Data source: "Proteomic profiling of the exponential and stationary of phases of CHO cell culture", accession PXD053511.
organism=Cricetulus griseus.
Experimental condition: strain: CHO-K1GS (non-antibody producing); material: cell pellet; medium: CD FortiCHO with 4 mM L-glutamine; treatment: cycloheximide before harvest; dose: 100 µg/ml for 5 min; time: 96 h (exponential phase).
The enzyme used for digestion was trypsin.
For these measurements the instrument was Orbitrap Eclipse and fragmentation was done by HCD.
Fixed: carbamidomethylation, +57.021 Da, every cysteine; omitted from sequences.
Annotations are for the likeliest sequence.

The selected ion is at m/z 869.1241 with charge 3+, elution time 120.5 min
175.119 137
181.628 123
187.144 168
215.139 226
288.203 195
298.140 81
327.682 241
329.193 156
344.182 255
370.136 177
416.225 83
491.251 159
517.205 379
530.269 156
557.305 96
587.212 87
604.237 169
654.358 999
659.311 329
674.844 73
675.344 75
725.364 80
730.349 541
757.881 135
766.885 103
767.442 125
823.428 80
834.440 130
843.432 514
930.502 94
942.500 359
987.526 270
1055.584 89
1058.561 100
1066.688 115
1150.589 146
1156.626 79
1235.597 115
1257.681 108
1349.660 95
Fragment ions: 175.12 -> y1 +R; 329.19 -> y3 +PG; 416.23 -> y4 +S; 530.27 -> y5 +N; 659.31 -> y6 +E; 730.35 -> y7 +A; 843.43 -> y8 +L; 942.50 -> y9 +V; 1055.58 -> y10 +L; 1156.63 -> y11 +T; 1257.68 -> y12 +T; 215.14 -> b2 +TL; 344.18 -> b3 +E; 491.25 -> b4 +F; 834.44 -> b7 +PFV; 1235.60 -> b12; 187.14 -> a2
Proposed sequence: TLEFPFVN[Deamidated]GSAAITTLVLAENSPGR 90%
Theoretical neutral mass: 2604.3435 Da | Precursor error: +2.7 ppm | Explained intensity: 47% | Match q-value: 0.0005 | Residues whose order the peaks leave open: T1-L2, P5-V7, N8-A12, P23-G24